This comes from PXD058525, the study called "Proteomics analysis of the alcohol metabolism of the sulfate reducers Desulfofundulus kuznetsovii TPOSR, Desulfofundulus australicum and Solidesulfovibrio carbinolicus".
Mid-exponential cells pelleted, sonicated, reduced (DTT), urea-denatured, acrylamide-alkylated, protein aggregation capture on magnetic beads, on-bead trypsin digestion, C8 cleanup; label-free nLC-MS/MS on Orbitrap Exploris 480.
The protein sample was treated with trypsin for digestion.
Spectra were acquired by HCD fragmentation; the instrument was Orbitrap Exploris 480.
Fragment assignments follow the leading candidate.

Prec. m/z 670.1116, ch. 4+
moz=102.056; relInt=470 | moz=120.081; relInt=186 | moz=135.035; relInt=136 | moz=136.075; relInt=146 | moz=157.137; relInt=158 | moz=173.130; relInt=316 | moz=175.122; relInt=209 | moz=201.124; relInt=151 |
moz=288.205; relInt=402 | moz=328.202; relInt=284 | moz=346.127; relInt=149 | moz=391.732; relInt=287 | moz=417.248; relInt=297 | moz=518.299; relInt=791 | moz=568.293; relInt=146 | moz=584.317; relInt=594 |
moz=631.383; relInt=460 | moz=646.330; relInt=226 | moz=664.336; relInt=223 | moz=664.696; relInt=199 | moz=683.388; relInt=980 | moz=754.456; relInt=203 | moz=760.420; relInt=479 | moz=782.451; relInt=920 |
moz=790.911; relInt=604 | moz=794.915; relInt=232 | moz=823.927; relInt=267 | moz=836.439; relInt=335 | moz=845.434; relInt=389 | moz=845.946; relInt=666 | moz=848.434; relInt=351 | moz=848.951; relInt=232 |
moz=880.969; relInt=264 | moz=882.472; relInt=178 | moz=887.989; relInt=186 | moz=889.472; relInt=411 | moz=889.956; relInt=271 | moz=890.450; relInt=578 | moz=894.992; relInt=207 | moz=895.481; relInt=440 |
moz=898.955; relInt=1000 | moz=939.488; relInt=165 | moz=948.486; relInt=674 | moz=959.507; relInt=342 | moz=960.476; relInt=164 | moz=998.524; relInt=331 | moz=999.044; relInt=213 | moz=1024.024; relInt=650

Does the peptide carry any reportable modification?
No reportable modification.

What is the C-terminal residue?
Arginine, symbol R.

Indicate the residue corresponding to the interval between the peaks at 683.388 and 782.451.
The gap equals 99.063 and corresponds to valine (V), which has a residue mass of 99.068.

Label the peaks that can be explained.
175.122 y1
288.205 y2
417.248 y3
518.299 y4
631.383 y5
760.420 y6
889.472 y7
790.911 y13 2+
848.434 y14 2+
898.955 y15 2+
948.486 y16 2+
584.317 b6
683.388 b7
782.451 b8
391.732 b8 2+
794.915 b15 2+
845.434 b16 2+
894.992 b17 2+
959.507 b18 2+
1024.024 b19 2+
889.956 y15-H2O 2+
890.450 y15-NH3 2+
939.488 y16-H2O 2+
836.439 b16-H2O 2+
173.130 internal VT-CO
201.124 internal VT
102.056 E immonium
120.081 F immonium

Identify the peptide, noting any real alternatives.
ADRAGIVVVTDFRGMTVEELTELR
Confidence: very strong

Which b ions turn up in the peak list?
b6, b7, b8, b15, b16, b17, b18 and b19.

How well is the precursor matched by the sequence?
We calculate m/z 670.1049, so the error is +10.0 ppm.

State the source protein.
Large ribosomal subunit protein uL10 (rplJ, A0A4P6HP54, Solidesulfovibrio carbinolicus), residues 17 to 40.